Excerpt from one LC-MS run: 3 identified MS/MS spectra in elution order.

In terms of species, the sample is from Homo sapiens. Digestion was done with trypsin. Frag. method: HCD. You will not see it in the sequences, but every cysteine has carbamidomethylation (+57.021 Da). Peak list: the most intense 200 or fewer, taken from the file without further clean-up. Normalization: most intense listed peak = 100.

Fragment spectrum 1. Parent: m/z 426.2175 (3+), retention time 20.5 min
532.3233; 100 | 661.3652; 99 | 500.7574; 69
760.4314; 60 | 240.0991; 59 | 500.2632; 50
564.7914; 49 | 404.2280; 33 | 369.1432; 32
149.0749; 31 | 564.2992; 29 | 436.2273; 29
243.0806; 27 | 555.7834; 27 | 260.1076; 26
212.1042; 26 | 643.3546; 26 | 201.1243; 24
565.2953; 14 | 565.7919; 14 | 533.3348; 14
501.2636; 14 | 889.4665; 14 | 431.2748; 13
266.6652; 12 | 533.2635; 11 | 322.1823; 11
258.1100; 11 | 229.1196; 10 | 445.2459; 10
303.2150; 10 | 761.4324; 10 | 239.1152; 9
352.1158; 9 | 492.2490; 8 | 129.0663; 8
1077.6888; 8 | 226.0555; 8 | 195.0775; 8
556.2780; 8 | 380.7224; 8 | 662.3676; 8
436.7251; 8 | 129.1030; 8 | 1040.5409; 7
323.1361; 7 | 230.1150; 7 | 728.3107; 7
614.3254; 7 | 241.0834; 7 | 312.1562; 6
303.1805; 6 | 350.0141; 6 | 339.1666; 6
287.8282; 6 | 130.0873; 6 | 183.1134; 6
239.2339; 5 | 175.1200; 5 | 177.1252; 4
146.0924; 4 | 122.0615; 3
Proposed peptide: MQQEVETQRK
How sure: high, 99%
Explained intensity: 69%
Protein's organism: Homo sapiens
Measured neutral mass: 1275.631 Da
Peak assignments:
| m/z | ion |
|---|---|
| 303.22 | y2 |
| 431.27 | y3 |
| 532.32 | y4 |
| 266.67 | y4++ |
| 661.37 | y5 |
| 760.43 | y6 |
| 380.72 | y6++ |
| 445.25 | y7++ |
| 260.11 | b2 |
| 129.10 | y1-H2O |
| 130.09 | y1-NH3 |
| 643.35 | y5-H2O |
| 322.18 | y5-H2O++ |
| 500.26 | y8-H2O++ |
| 500.76 | y8-NH3++ |
| 564.30 | y9-H2O++ |
| 564.79 | y9-NH3++ |
| 243.08 | b2-NH3 |
| 201.12 | int(EV-CO) |
| 212.10 | int(TQ-H2O) |
| 229.12 | int(EV) |
| 230.12 | int(TQ) |
| 240.10 | int(QE-H2O) |
| 258.11 | int(QE) |
| 501.26 | y8-NH3++ isotope |
| 565.30 | y9-NH3++ isotope |
| 565.79 | y9-NH3++ 2nd isotope |
| 662.37 | y5 isotope |
| 761.43 | y6 isotope |

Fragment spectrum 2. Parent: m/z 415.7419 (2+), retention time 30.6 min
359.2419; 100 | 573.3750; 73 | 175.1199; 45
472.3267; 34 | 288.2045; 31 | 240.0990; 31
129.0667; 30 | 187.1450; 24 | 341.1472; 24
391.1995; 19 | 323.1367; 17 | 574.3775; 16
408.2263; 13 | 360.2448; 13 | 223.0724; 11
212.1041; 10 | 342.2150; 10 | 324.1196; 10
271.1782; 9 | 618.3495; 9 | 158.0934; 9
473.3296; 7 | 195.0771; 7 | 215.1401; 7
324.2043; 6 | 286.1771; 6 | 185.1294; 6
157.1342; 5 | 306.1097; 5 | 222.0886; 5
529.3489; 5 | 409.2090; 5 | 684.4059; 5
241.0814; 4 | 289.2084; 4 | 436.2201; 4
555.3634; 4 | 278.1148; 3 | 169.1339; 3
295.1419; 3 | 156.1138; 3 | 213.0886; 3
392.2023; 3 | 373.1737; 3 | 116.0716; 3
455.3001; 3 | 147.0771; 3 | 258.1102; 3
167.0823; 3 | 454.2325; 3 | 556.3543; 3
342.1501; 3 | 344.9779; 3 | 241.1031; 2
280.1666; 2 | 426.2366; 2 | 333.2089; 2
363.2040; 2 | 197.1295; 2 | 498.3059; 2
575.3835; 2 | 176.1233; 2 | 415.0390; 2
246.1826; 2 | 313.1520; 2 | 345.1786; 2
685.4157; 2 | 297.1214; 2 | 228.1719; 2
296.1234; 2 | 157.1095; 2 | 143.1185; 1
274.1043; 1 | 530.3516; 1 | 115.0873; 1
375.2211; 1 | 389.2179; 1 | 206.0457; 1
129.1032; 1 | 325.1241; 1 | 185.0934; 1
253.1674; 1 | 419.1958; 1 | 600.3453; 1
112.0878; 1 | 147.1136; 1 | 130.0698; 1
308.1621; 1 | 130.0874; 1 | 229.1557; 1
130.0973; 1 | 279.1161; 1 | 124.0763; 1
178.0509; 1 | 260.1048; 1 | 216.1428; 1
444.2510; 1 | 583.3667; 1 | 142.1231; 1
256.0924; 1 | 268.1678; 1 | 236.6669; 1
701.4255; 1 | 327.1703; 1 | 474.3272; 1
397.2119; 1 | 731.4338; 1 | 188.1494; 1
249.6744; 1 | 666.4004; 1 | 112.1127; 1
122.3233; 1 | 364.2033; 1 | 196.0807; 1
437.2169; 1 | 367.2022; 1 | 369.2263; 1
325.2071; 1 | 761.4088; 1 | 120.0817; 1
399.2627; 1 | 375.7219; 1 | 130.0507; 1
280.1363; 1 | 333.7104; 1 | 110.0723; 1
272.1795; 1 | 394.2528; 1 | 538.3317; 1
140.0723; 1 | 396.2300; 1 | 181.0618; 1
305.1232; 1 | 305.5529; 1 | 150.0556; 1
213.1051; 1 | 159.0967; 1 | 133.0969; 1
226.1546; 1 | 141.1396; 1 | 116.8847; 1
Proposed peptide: EQTLALR
How sure: high, 99%
Explained intensity: 66%
Protein's organism: Homo sapiens
Measured neutral mass: 829.469 Da
Peak assignments:
| m/z | ion |
|---|---|
| 175.12 | y1 |
| 288.20 | y2 |
| 359.24 | y3 |
| 472.33 | y4 |
| 236.67 | y4++ |
| 573.38 | y5 |
| 258.11 | b2 |
| 157.11 | y1-H2O |
| 158.09 | y1-NH3 |
| 271.18 | y2-NH3 |
| 342.22 | y3-NH3 |
| 455.30 | y4-NH3 |
| 555.36 | y5-H2O |
| 684.41 | y6-NH3 |
| 240.10 | b2-H2O |
| 241.08 | b2-NH3 |
| 341.15 | b3-H2O |
| 454.23 | b4-H2O |
| 157.13 | int(LA-CO) |
| 185.13 | int(LA) |
| 187.15 | int(TL-CO) |
| 197.13 | int(TL-H2O) |
| 215.14 | int(TL) |
| 268.17 | int(TLA-H2O) |
| 286.18 | int(TLA) |
| 399.26 | int(TLAL) |
| 112.09 | Imm-R-NH3 |
| 159.10 | y1-NH3 isotope |
| 176.12 | y1 isotope |
| 188.15 | int(TL-CO) isotope |
| 216.14 | int(TL) isotope |
| 241.10 | b2-H2O isotope |
| 272.18 | y2-NH3 isotope |
| 289.21 | y2 isotope |
| 342.15 | b3-H2O isotope |
| 360.24 | y3 isotope |
| 473.33 | y4 isotope |
| 574.38 | y5 isotope |
| 575.38 | y5 2nd isotope |
| 685.42 | y6-NH3 isotope |

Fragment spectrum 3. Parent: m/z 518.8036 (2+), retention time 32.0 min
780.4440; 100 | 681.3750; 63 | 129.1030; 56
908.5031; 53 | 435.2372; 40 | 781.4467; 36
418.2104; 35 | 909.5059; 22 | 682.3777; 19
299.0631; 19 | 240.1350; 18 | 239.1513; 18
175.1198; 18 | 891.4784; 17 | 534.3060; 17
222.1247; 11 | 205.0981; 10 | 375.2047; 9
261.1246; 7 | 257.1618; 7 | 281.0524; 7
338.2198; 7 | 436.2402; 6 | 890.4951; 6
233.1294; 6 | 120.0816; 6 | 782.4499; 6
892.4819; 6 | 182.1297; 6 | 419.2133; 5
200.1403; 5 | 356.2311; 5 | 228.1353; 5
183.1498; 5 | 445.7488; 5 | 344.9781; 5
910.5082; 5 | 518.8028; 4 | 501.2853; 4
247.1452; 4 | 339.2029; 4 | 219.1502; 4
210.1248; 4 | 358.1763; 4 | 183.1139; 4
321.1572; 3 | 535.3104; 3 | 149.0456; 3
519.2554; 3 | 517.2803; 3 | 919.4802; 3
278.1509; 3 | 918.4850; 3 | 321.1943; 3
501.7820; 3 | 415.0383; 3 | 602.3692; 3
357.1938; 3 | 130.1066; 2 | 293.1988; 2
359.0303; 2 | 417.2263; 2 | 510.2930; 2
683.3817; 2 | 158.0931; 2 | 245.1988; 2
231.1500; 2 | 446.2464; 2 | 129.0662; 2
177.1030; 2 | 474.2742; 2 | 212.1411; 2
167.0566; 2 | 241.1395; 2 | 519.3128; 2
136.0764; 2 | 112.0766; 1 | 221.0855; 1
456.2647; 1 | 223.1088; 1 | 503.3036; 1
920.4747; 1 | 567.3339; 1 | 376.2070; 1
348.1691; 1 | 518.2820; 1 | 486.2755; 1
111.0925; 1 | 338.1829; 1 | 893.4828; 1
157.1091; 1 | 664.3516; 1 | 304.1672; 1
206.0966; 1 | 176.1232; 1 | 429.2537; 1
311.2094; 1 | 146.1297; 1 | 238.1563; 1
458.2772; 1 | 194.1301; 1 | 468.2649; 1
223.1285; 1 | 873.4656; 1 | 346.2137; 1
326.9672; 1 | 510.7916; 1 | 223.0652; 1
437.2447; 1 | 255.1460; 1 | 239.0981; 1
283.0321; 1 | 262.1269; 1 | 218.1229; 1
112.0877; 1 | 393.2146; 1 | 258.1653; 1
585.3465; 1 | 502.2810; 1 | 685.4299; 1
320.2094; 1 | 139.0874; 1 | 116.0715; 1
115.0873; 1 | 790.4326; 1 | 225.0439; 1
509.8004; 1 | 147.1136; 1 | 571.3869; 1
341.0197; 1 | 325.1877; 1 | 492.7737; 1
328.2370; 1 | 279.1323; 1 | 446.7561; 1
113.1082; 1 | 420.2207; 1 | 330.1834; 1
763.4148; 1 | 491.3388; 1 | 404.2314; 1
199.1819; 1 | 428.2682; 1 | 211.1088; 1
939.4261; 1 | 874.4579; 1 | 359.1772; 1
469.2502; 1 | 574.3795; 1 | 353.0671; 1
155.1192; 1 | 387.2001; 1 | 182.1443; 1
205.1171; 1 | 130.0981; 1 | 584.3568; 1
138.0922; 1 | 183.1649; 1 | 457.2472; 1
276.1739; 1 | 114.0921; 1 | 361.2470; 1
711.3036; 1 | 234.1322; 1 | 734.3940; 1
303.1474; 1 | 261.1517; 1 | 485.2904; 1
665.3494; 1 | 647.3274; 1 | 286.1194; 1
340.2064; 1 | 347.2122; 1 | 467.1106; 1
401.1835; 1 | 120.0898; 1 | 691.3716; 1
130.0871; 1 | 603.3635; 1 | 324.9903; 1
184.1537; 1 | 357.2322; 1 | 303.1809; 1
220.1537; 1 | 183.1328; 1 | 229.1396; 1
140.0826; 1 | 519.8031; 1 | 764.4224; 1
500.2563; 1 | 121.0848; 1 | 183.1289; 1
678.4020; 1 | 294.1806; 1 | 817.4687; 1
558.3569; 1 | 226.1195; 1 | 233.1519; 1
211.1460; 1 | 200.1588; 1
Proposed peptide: KQVFVPYR
How sure: high, 99%
Explained intensity: 70%
Protein's organism: Homo sapiens
Measured neutral mass: 1035.593 Da
Peak assignments:
| m/z | ion |
|---|---|
| 175.12 | y1 |
| 338.18 | y2 |
| 435.24 | y3 |
| 534.31 | y4 |
| 681.38 | y5 |
| 780.44 | y6 |
| 908.50 | y7 |
| 257.16 | b2 |
| 356.23 | b3 |
| 503.30 | b4 |
| 602.37 | b5 |
| 157.11 | y1-H2O |
| 158.09 | y1-NH3 |
| 321.16 | y2-NH3 |
| 417.23 | y3-H2O |
| 418.21 | y3-NH3 |
| 664.35 | y5-NH3 |
| 763.41 | y6-NH3 |
| 891.48 | y7-NH3 |
| 239.15 | b2-H2O |
| 240.14 | b2-NH3 |
| 338.22 | b3-H2O |
| 339.20 | b3-NH3 |
| 485.29 | b4-H2O |
| 486.28 | b4-NH3 |
| 584.36 | b5-H2O |
| 585.35 | b5-NH3 |
| 328.24 | a3 |
| 509.80 | p-H2O++ |
| 510.29 | p-NH3++ |
| 518.80 | p++ |
| 200.14 | int(QV-CO) |
| 219.15 | int(VF-CO) |
| 228.14 | int(QV) |
| 233.13 | int(PY-CO) |
| 247.15 | int(VF) |
| 261.12 | int(PY) |
| 346.21 | int(VFV) |
| 375.20 | int(QVF) |
| 474.27 | int(QVFV) |
| 112.09 | Imm-R-NH3 |
| 120.08 | Imm-F |
| 136.08 | Imm-Y |
| 121.08 | Imm-F isotope |
| 176.12 | y1 isotope |
| 220.15 | int(VF-CO) isotope |
| 229.14 | int(QV) isotope |
| 234.13 | int(PY-CO) isotope |
| 241.14 | b2-NH3 isotope |
| 258.17 | b2 isotope |
| 262.13 | int(PY) isotope |
| 340.21 | b3-NH3 isotope |
| 357.23 | b3 isotope |
| 376.21 | int(QVF) isotope |
| 419.21 | y3-NH3 isotope |
| 420.22 | y3-NH3 2nd isotope |
| 436.24 | y3 isotope |
| 437.24 | y3 2nd isotope |
| 510.79 | p-NH3++ isotope |
| 535.31 | y4 isotope |
| 665.35 | y5-NH3 isotope |
| 682.38 | y5 isotope |
| 683.38 | y5 2nd isotope |
| 764.42 | y6-NH3 isotope |
| 781.45 | y6 isotope |
| 782.45 | y6 2nd isotope |
| 892.48 | y7-NH3 isotope |
| 893.48 | y7-NH3 2nd isotope |
| 909.51 | y7 isotope |
| 910.51 | y7 2nd isotope |